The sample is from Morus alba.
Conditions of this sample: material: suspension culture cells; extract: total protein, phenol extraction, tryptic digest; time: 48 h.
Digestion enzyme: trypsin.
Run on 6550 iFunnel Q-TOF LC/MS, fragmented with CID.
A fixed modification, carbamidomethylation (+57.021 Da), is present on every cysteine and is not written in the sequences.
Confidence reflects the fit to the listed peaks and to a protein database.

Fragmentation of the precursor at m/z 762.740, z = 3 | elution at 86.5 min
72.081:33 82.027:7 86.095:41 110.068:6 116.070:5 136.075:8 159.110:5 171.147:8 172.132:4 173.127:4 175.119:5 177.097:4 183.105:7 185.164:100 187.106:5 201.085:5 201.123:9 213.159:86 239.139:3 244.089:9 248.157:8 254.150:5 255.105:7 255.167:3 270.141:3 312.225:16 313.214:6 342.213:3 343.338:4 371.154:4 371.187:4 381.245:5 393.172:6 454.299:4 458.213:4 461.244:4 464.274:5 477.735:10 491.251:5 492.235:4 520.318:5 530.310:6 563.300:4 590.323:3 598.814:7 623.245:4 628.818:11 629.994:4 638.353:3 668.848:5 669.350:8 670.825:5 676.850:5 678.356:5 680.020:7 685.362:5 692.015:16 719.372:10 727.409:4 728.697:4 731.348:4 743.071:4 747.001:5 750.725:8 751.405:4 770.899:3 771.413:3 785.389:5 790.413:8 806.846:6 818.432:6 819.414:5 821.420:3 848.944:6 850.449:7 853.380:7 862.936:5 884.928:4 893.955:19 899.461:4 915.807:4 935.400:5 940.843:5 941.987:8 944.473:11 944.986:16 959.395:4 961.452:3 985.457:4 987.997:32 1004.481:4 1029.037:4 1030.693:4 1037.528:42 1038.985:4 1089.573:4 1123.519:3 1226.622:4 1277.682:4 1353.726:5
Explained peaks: 72.081 imm. V | 86.095 imm. L/I | 110.068 imm. H | 116.070 y2-NH3++ | 173.127 SL-CO internal | 185.164 a2+ | 187.106 VS internal | 201.123 SL internal | 213.159 b2+ | 248.157 y2+ | 312.225 b3+ | 381.245 b4-H2O+ | 491.251 y4+ | 590.323 y5+ | 685.362 b13++ | 818.432 y7+ | 848.944 b16++ | 850.449 y15++ | 893.955 y16++ | 944.473 y17++ | 987.997 y18++ | 1037.528 y19++ | 1089.573 y10+ | 1226.622 y11+
Peptide matches: {"LVVSTSCSLLHTAVDLVNETK": "99%"}
Mods: only the fixed ones
Formula: C98H168N26O34S
Calculated mass: 2285.1937 Da
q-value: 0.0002
Precursor neutral mass: 2285.198 Da
Order not shown by the fragments: L1-V2, C7-L10, T12-A13, D15-L16, N18-E19, T20-K21